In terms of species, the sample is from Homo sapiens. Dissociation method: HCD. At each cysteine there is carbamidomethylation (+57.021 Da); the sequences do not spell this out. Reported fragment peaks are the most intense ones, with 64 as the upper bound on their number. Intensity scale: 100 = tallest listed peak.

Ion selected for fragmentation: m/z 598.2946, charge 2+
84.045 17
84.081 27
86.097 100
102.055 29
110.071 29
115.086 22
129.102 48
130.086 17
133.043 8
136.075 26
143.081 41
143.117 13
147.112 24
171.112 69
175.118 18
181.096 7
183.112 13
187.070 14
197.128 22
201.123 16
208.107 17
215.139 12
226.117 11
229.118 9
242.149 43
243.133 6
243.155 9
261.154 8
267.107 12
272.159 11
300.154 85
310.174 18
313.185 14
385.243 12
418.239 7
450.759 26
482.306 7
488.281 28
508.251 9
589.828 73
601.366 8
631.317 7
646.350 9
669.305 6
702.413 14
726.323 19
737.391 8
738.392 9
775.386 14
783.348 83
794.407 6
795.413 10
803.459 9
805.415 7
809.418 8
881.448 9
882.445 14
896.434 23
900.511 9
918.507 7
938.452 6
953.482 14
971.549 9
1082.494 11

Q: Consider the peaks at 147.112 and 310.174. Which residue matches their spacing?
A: The gap comes to 163.062. The residue that fits is tyrosine (Y), residue mass 163.063.

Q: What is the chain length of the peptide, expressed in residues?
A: Residues: 11.

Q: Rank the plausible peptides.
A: LGEIGGTEEYK (99%)

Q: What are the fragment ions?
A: 86.097 imm. L/I; 300.154 b3; 783.348 y7; 171.112 b2; 129.102 y1-H2O; 102.055 imm. E; 84.081 imm. K-NH3; 136.075 imm. Y; 147.112 y1; 896.434 y8; 726.323 y6; 310.174 y2; 84.045 imm. E-H2O; 130.086 y1-NH3; 143.117 a2; 272.159 a3; 1082.494 y10; 669.305 y5
Likely co-fragmented peptide: QPAPTTIGGLNK/2 at m/z 598.83, with 226.117 b2; 261.154 y2; 488.281 y5; 601.366 y6; 702.413 y7; 803.459 y8; 900.511 y9; 971.549 y10